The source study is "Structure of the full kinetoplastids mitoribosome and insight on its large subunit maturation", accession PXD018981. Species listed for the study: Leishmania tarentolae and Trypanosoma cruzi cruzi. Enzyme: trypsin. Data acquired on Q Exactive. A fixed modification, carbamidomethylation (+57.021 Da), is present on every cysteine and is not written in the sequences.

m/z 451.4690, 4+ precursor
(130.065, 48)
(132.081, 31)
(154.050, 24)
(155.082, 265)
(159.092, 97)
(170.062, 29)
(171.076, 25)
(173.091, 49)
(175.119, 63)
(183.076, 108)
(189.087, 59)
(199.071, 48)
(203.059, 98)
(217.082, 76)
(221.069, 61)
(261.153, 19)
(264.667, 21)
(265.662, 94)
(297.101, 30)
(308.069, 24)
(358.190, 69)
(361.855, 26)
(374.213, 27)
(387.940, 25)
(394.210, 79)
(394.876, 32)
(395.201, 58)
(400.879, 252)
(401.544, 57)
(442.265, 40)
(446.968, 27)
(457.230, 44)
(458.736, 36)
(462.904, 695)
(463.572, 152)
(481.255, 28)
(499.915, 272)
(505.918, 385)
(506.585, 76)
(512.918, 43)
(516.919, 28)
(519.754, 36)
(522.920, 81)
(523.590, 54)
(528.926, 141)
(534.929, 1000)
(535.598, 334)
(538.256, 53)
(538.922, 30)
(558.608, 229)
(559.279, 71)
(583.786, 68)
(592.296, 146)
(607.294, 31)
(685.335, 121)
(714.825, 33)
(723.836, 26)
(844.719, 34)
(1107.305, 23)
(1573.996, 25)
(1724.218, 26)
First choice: EASEWQREQERAQR, probability 99%
Mods: none; Molecular formula: C73H115N27O27; Calculated monoisotopic mass: 1801.8456 Da; Explained intensity: 58%; Observed mass: 1801.847 Da; Stretches of unproven order: Q9-E10, A12-Q13
Ions assigned: y1 at 175.119, y3 at 374.213, y4²⁺ at 265.662, y6²⁺ at 394.210, y7²⁺ at 458.736, y8³⁺ at 358.190, y9³⁺ at 400.879, y10³⁺ at 462.904, y11³⁺ at 505.918, y12³⁺ at 534.929, y13³⁺ at 558.608, y9-NH3²⁺ at 592.296, y10-NH3²⁺ at 685.335, b2-H2O at 183.076, a2 at 173.091, precursor-H2O⁴⁺ at 446.968, internal SE-CO at 189.087, internal SE-H2O at 199.071, internal SE at 217.082, immonium W at 159.092